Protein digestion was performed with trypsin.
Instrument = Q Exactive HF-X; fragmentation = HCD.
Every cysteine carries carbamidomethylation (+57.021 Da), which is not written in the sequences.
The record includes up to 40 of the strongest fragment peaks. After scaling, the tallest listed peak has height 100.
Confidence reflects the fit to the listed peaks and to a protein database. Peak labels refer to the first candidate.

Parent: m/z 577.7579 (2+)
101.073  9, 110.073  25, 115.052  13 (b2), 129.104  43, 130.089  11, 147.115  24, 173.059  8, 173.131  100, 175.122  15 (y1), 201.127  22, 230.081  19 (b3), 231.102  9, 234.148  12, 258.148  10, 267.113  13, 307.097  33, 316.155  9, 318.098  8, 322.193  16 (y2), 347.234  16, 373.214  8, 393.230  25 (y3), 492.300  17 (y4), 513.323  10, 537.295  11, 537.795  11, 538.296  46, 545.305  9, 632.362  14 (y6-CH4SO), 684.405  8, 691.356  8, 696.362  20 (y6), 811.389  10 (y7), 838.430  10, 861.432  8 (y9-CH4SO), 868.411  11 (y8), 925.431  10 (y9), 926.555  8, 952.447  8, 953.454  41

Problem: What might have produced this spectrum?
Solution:
* GGDGGDGM[Oxidation]VAFR, probability 99%

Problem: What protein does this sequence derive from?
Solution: GTPase Obg (obgE, A0A2X0QI09, Brochothrix thermosphacta), residues 13 to 24 (shared; other genes: 1).

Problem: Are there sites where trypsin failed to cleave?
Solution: The peptide contains none.

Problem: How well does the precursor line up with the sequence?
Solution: That is an error of +16.5 ppm, since the calculated m/z is 577.7484.

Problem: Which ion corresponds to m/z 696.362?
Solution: That's y6 at m/z 696.362, in other words the last 6 residues (GMVAFR), charge 1+.